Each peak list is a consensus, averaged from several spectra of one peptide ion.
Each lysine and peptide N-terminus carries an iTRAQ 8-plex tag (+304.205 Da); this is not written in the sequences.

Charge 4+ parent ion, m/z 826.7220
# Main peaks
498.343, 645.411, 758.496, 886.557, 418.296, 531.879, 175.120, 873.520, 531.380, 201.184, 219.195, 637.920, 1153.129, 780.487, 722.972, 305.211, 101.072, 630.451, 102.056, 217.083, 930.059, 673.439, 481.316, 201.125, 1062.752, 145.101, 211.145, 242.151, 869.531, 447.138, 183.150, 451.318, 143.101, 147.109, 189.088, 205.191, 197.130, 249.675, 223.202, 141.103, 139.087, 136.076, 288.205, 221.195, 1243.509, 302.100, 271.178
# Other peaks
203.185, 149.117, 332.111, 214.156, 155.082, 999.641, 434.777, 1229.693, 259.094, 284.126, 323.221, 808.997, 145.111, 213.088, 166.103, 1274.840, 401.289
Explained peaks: {"y1 +R": 175.120, "y2 +L": 288.205, "y3 +L": 401.289, "y4 +P": 498.343, "y4²⁺": 249.675, "y5 +F": 645.411, "y6 +L": 758.496, "y7 +Q": 886.557, "y8 +I": 999.641, "y10 +DD": 1229.693, "b1 +L": 418.296, "b2 +I": 531.380, "b3 +V": 630.451, "b4 +K": 1062.752, "b4²⁺": 531.879, "b6 +PN[Deamidated]": 1274.840, "b6²⁺": 637.920, "b7²⁺ +A": 673.439, "b8²⁺ +V": 722.972, "b9²⁺ +N[Deamidated]": 780.487, "b10²⁺ +G": 808.997, "b11²⁺ +E": 873.520, "b12²⁺ +L": 930.059, "b16²⁺": 1153.129, "y2-NH3": 271.178, "y4-NH3": 481.316, "y7-NH3": 869.531, "PL-CO internal": 183.150, "SE-CO internal": 189.088, "LS internal": 201.125, "PL internal": 211.145, "PN[Deamidated] internal": 213.088, "IQ-CO internal": 214.156, "SE internal": 217.083, "IQ internal": 242.151, "PN[Deamidated]A internal": 284.126, "N[Deamidated]GE internal": 302.100, "SED internal": 332.111, "SEDD internal": 447.138, "imm Q": 101.072, "imm E": 102.056, "cleaved tag": 305.211}
Proposed peptide: LIVKPN[Deamidated]AVN[Deamidated]GELSEDDIQLFPLLR
Confidence in the match: near certain
Mods: deamidation on N6 and deamidation on N9 | Formula: C136[13C]14H247N35[15N]2O45 | Matched intensity: 79% | Taxon: Escherichia coli | Stretches of unproven order: P5-N6, S13-E14

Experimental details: The specimen is from Escherichia coli. Fragmentation: HCD.